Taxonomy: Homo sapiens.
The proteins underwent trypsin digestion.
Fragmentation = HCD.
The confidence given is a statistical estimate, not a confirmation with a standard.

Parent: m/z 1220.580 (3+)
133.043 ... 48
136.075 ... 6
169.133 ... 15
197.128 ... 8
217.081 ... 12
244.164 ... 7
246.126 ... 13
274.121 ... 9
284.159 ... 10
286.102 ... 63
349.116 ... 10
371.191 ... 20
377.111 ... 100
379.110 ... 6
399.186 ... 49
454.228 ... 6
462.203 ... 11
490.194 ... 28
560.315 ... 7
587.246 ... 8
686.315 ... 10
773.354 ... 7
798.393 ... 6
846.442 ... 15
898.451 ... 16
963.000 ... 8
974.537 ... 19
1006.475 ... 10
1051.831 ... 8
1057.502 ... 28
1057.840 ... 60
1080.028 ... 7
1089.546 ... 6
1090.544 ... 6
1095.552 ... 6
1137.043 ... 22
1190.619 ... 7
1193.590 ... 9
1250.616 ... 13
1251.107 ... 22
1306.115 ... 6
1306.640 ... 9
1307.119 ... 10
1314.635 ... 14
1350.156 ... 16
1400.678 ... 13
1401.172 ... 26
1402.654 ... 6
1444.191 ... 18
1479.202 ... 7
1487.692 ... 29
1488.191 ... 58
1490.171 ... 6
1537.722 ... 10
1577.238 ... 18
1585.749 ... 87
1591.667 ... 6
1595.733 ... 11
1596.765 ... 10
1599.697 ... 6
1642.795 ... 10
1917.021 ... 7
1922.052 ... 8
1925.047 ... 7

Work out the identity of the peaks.
560.315: y5, 846.442: y8 +SAQ, 974.537: y9 +K, 1089.546: y10 +D, 1190.619: y11 +T, 798.393: y14^2 +QNY, 898.451: y16^2 +SI, 1006.475: y18^2 +SE, 1080.028: y19^2 +F, 1137.043: y20^2 +N, 1193.590: y21^2 +I, 1250.616: y22^2 +N, 1314.635: y23^2 +Q, 1350.156: y24^2 +A, 1400.678: y25^2 +T, 1444.191: y26^2 +S, 1487.692: y27^2 +S, 1585.749: y29^2 +PV, 217.081: b2 +TD, 377.111: b3 +C(+57.02), 490.194: b4 +L, 587.246: b5 +P, 686.315: b6 +V, 773.354: b7 +S, 1306.115: y23-NH3^2, 1479.202: y27-NH3^2, 1577.238: y29-NH3^2, 349.116: a3, 462.203: a4, 169.133: PV-CO internal, 197.128: PV internal, 246.126: C(+57.02)L-CO internal, 274.121: C(+57.02)L internal, 284.159: PVS internal, 371.191: PVSS internal, 133.043: immonium C(cam), 136.075: immonium Y, 1090.544: y10+i, 1251.107: y22^2+i, 1401.172: y25^2+i, 1488.191: y27^2+i

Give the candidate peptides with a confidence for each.
* TDC(+57.02)LPVSSTAQNINFSESIQNYTDKSAQNLASR (confident, 99%)